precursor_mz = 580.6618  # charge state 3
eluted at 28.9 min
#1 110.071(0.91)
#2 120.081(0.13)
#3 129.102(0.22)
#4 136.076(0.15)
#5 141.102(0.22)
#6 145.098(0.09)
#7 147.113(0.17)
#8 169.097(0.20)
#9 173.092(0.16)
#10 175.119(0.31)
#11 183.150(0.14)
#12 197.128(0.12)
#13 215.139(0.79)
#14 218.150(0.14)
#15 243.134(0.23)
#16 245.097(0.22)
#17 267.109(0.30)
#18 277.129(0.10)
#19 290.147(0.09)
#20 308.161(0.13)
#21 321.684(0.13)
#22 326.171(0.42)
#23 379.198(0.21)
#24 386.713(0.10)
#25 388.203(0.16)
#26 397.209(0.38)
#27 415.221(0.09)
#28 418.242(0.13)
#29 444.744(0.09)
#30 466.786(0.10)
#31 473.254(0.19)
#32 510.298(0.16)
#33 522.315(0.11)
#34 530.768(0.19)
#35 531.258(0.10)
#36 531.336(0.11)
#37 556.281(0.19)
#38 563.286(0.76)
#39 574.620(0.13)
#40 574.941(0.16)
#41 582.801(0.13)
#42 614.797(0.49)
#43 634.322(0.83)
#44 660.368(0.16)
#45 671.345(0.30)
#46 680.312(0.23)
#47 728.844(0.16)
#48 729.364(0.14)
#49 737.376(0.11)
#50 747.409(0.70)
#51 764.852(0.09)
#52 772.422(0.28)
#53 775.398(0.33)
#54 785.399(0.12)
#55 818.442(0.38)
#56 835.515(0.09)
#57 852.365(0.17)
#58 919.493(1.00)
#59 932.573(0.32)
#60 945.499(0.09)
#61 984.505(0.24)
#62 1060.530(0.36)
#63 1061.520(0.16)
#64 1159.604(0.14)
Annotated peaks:
- 175.12: y1+
- 522.32: y4+
- 835.52: y7+
- 932.57: y8+
- 466.79: y8++
- 671.35: b6+
- 110.07: immonium H
- 136.08: immonium Y
Hits:
1. HGSIIYHPSILPLHR	90%
PTMs: none | Monoisotopic mass: 1738.9631 Da | Intensity explained: 15% | Cleavages seen: 5 of 14 | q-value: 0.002 | Neutral mass: 1738.964 Da
Probable second peptide in the scan: EITALAPSTMK/2 at m/z 581.31, with y1+ 147.11, b2+ 243.13, y3+ 379.20, b4+ 415.22, y5+ 563.29, y6+ 634.32, y7+ 747.41, y8+ 818.44, y9+ 919.49

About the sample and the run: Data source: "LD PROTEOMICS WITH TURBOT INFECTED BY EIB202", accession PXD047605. Source organism: Scophthalmus maximus. Sample conditions: material: liver lipid droplets; time: 48 hours post-injection; treatment: PBS injection (control). The protease used was trypsin. Acquisition details: instrument Q Exactive HF, fragmentation HCD.